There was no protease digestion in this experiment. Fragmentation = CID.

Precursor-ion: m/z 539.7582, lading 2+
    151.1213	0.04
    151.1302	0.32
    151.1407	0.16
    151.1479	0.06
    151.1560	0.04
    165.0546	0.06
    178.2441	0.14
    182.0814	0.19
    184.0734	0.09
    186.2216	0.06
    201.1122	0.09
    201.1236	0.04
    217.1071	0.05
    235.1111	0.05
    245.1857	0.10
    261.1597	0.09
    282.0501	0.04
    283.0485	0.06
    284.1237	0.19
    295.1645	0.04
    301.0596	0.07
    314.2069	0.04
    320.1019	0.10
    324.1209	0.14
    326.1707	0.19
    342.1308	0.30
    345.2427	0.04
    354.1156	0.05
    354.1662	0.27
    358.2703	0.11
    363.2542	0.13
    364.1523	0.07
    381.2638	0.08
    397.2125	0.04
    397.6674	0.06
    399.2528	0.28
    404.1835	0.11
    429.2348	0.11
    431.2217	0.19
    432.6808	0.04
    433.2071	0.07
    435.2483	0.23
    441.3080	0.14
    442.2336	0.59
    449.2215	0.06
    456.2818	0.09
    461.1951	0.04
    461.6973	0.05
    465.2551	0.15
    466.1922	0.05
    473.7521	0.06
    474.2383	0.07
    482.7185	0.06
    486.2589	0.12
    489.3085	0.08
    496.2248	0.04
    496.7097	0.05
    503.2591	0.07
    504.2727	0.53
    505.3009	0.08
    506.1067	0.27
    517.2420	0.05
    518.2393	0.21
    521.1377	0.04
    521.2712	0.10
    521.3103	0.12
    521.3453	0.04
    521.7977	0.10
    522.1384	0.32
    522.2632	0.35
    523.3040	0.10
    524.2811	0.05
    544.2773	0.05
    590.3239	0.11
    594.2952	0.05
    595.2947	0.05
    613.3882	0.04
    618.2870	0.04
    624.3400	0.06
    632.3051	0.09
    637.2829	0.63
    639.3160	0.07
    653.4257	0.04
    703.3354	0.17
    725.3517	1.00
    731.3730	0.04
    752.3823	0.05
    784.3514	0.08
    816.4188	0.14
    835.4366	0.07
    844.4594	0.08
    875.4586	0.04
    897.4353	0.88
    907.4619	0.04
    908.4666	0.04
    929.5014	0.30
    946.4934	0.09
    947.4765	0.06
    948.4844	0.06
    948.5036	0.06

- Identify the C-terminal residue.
  Tyrosine (Y)

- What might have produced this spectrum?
  (-17.03)-QEIPGEFIY (prob. 98%)

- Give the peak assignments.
  182.0814,y1
284.1237,internal PGE
295.1645,y2
326.1707,a3
354.1662,b3
433.2071,b4-H2O
442.2336,y3
544.2773,internal PGEFI
637.2829,b6
725.3517,y6
784.3514,b7
897.4353,b8